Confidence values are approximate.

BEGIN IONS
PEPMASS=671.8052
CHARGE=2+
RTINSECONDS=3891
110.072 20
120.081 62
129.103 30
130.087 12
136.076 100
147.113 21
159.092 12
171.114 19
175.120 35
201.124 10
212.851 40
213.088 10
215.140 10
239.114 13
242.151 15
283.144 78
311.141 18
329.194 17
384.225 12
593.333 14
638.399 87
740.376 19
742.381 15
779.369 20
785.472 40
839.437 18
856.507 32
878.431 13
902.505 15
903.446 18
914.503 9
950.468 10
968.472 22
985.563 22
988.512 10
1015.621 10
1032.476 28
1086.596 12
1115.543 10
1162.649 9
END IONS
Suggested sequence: YFEYM(ox)FGELK (firm, 99%)
Modifications: oxidation on M5
Molecular formula: C65H87N11O18S
Calculated mass: 1341.5951 Da
Matched intensity: 45%
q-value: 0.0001
From protein: Beta-hexosaminidase (hexb, A0A8M2BJ34)
Precursor neutral mass: 1341.596 Da
Stretches of unproven order: Y1-F2, E3-Y4, F6-L9
Peaks accounted for: {"120.081": "immonium F", "129.103": "y1-H2O", "130.087": "y1-NH3", "136.076": "immonium Y", "147.113": "y1", "283.144": "a2", "311.141": "b2", "593.333": "y5", "740.376": "y6", "839.437": "y7-CH4SO", "968.472": "y8-CH4SO", "1032.476": "y8", "1115.543": "y9-CH4SO"}
Likely co-fragmented peptide: GSLTEAFPVLPGR (2+), giving y1 175.120, y3 329.194, y6 638.399, y7 785.472, y8 856.507, y10 1086.596

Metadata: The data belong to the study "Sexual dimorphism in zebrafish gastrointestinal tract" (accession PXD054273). The sample derives from Danio rerio. The sample: material: gastrointestinal tract. Proteins were proteolysed with trypsin. The spectra come from Q Exactive HF, and fragmentation was by HCD.